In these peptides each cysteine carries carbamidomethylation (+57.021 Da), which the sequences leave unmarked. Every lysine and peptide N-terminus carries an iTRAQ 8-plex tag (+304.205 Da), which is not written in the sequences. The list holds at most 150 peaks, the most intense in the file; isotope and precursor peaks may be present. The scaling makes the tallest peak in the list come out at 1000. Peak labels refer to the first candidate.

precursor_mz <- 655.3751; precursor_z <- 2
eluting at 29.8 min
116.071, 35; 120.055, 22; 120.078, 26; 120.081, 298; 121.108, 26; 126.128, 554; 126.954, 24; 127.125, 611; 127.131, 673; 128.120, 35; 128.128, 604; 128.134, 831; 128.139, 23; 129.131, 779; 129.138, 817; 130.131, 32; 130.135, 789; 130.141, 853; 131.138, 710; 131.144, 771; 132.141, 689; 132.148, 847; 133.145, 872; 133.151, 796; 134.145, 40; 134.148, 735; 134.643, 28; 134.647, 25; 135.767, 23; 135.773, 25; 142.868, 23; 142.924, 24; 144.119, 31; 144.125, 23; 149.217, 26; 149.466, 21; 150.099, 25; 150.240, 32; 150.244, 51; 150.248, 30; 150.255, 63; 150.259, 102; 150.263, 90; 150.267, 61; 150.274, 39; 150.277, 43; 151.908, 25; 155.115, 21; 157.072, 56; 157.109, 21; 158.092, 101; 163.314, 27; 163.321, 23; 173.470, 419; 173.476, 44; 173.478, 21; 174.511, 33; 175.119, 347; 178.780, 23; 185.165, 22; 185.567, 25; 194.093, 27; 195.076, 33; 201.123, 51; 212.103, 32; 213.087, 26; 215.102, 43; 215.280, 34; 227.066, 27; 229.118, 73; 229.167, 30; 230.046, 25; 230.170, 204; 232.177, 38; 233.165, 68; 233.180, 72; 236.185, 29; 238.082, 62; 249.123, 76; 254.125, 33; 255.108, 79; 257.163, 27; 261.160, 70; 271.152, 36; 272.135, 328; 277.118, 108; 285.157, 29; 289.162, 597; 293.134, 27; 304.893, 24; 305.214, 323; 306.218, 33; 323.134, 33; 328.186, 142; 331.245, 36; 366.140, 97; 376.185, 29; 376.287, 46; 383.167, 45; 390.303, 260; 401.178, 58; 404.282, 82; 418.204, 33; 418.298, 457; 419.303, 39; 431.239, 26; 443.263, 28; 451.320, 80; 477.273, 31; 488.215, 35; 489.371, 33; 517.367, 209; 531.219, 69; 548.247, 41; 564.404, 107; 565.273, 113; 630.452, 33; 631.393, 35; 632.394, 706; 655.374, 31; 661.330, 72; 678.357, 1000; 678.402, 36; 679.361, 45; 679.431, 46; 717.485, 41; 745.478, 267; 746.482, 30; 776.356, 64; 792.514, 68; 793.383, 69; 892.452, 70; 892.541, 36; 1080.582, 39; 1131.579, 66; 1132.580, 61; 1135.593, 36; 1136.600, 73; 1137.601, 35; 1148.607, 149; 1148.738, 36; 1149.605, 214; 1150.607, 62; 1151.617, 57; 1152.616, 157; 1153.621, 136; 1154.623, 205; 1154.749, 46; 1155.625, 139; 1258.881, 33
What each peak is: 175.12 -> y1 | 289.16 -> y2 | 418.20 -> y3 | 565.27 -> y4 | 678.36 -> y5 | 793.38 -> y6 | 892.45 -> y7 | 418.30 -> b1 | 517.37 -> b2 | 632.39 -> b3 | 745.48 -> b4 | 892.54 -> b5 | 157.11 -> y1-H2O | 158.09 -> y1-NH3 | 271.15 -> y2-H2O | 272.14 -> y2-NH3 | 401.18 -> y3-NH3 | 548.25 -> y4-NH3 | 661.33 -> y5-NH3 | 776.36 -> y6-NH3 | 390.30 -> a1 | 489.37 -> a2 | 717.49 -> a4 | 655.37 -> precursor++ | 328.19 -> internal-VDI | 376.19 -> internal-DIF | 305.21 -> intact tag | 121.11 -> reporter ion | 306.22 -> intact tag isotope | 419.30 -> b1 isotope | 679.36 -> y5 isotope | 746.48 -> b4 isotope
ID: IVDIFENR [confident, 99%]
Mods: only the fixed ones
Molecular formula: C52[13C]7H96N15[15N]O17
Theoretical neutral mass: 1308.7345 Da
Explained intensity: 24%
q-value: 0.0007
From protein: Elongation factor 1-gamma 1 (CAM1, P29547)
Protein positions: 139-146
Observed mass: 1308.736 Da
Residues whose order the peaks leave open: none

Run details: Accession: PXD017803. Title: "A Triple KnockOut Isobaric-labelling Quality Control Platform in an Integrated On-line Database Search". The sample originates from Saccharomyces cerevisiae. Digestion was done with trypsin. Peptides were fragmented with HCD.